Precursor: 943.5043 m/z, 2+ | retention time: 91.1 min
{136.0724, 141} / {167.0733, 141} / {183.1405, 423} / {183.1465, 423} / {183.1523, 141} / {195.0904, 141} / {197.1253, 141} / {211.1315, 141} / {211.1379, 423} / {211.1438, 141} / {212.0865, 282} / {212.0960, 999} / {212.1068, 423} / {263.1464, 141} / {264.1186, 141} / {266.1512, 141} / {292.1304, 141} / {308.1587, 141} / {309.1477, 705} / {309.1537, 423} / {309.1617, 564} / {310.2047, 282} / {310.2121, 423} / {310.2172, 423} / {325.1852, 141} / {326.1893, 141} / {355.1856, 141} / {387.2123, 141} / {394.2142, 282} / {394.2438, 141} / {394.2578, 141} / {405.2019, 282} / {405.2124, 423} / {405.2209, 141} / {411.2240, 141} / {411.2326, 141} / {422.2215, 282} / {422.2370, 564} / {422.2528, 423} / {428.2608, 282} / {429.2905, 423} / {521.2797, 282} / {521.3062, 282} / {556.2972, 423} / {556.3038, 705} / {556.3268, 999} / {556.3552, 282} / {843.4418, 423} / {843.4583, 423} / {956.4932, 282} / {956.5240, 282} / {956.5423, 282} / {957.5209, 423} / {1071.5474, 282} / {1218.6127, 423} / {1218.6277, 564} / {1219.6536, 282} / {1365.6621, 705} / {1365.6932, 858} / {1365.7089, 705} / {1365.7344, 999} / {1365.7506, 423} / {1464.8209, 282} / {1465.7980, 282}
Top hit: PNPIVFFDITADGAPVGR
Certainty: 99%
Close rivals: nothing close
Modified residues: none
Precursor error: +10.9 ppm
Cleavages seen: 10 of 17
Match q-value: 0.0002
Neutral mass: 1884.994 Da
Matched peaks:
428.2608 y4
556.3268 y6
843.4418 y9
422.2215 y9++
956.5240 y10
1071.5474 y11
1218.6127 y12
1365.6932 y13
212.1068 b2
309.1537 b3
422.2370 b4
521.3062 b5
411.2326 y4-NH3
292.1304 b3-NH3
405.2124 b4-NH3
394.2438 a4
310.2121 int(PIV)
394.2142 int(VFF)

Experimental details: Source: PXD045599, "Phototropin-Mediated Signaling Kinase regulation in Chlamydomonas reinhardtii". The specimen is from Chlamydomonas reinhardtii. The protease here was trypsin. These spectra were measured on TripleTOF 5600.